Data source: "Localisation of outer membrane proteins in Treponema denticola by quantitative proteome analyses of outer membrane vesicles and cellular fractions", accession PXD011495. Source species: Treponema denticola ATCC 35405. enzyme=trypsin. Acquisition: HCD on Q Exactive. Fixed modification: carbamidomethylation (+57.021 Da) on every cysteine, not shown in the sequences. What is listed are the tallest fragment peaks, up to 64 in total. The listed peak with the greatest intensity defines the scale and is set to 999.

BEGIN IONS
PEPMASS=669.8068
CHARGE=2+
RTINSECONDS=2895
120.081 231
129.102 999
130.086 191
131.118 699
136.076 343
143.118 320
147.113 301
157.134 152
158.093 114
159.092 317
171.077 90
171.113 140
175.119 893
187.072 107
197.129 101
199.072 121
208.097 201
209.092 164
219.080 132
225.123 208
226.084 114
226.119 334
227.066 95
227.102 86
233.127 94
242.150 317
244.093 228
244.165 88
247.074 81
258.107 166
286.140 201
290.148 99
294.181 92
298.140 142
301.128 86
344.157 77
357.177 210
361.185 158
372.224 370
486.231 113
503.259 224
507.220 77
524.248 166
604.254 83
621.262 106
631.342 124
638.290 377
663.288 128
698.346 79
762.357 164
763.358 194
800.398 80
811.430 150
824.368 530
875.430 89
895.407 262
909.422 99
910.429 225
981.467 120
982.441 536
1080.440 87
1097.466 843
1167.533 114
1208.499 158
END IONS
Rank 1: LQDSAWNYADR (confidence 0.99)
Error: -0.7 ppm
Backbone bonds with an ion: 9 of 10
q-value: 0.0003
Protein match: Glycosyl transferase, group 1 family protein (TDE_1431, Q73MS6)
Residues: 169-179
Taxon: Treponema denticola
Residues whose order the peaks leave open: L1-Q2
Fragment annotation: 175.119 [y1], 1097.466 [y9], 982.441 [y8], 824.368 [y6], 638.290 [y5], 136.076 [immonium Y], 159.092 [immonium W], 242.150 [b2], 895.407 [y7], 244.093 [internal-QD], 357.177 [b3], 225.123 [b2-NH3], 524.248 [y4], 361.185 [y3], 1208.499 [y10-NH3], 158.093 [y1-NH3], 187.072 [internal-AD], 621.262 [y5-NH3], 290.148 [y2], 1080.440 [y9-NH3], 301.128 [internal-WN], 507.220 [y4-NH3], 344.157 [y3-NH3]